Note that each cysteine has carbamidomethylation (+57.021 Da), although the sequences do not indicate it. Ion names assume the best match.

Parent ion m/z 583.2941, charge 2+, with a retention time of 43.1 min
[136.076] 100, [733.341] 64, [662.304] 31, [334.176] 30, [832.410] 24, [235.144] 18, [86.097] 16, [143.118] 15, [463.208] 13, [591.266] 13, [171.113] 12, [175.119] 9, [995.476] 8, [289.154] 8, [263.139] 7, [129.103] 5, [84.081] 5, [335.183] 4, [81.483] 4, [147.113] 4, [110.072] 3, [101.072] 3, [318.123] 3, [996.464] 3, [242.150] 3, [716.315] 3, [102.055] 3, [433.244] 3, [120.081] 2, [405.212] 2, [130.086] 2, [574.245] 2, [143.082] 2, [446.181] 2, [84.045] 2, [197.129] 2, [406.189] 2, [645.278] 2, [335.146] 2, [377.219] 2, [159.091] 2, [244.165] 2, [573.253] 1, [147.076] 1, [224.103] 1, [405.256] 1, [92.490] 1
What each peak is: y1 (175.119); y2 (335.146); y3 (406.189); y4 (463.208); y5 (591.266); y6 (662.304); y7 (733.341); y8 (832.410); y9 (995.476); b2 (171.113); b3 (334.176); b4 (433.244); y2-NH3 (318.123); y4-NH3 (446.181); y5-NH3 (574.245); y6-NH3 (645.278); y7-NH3 (716.315); a2 (143.118); int(AA) (143.082); int(YV-CO) (235.144); int(VAA) (242.150); int(YV) (263.139); int(YVAA) (405.212); immonium Q-NH3 (84.045); immonium L/I (86.097); immonium Q (101.072); immonium Y (136.076)
Rank 1: GLYVAAQGACR [99%]
PTMs: only the fixed ones; Protein's organism: Homo sapiens; Measured neutral mass: 1164.574 Da; Residues the ladder does not order: G1-L2

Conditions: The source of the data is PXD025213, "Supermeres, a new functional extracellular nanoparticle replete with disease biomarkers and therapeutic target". Origin (species): Homo sapiens. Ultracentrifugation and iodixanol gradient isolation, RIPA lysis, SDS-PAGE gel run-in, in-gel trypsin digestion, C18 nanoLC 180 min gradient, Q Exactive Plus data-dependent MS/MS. Proteins were subjected to digestion with trypsin. Acquisition details: instrument Q Exactive Plus, fragmentation HCD.